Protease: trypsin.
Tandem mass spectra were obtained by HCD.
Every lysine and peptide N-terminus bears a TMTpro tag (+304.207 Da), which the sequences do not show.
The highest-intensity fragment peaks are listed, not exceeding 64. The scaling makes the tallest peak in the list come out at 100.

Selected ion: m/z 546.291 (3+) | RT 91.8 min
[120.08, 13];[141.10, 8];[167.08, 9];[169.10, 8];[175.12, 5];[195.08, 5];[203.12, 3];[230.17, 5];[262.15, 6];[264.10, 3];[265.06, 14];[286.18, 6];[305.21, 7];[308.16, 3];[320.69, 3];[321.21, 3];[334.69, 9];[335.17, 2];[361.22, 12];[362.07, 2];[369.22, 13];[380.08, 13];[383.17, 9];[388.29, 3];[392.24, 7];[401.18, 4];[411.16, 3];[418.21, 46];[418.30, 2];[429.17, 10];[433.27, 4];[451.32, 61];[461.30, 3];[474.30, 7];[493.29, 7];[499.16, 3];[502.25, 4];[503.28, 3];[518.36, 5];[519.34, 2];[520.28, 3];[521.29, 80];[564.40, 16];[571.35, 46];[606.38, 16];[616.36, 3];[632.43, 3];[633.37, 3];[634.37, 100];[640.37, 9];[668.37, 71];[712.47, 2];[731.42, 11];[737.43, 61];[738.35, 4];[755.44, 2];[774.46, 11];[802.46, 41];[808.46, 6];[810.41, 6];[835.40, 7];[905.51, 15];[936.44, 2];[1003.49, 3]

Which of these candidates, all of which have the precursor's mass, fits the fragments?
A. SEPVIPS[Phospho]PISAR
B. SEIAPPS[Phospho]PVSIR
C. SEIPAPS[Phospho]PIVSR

The answer is C. Number of matched b and y ions: 3 for A, 13 for B and 16 for C.

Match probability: 99%
Fragment annotation: 141.10 is internal PA-CO | 169.10 is internal PA | 175.12 is y1 | 262.15 is y2 | 265.06 is internal PS[Phospho] | 286.18 is y5²⁺ | 305.21 is intact tag | 320.69 is y6-H3PO4²⁺ | 335.17 is y9³⁺ | 361.22 is y3 | 369.22 is y7-H3PO4²⁺ | 392.24 is b1 | 418.21 is y7²⁺ | 474.30 is y4 | 493.29 is a2 | 502.25 is y9²⁺ | 503.28 is b2-H2O | 521.29 is b2 | 571.35 is y5 | 606.38 is a3 | 616.36 is b3-H2O | 634.37 is b3 | 640.37 is y6-H3PO4 | 731.42 is b4 | 737.43 is y7-H3PO4 | 738.35 is y6 | 774.46 is a5 | 802.46 is b5 | 808.46 is y8-H3PO4 | 835.40 is y7 | 905.51 is y9-H3PO4 | 1003.49 is y9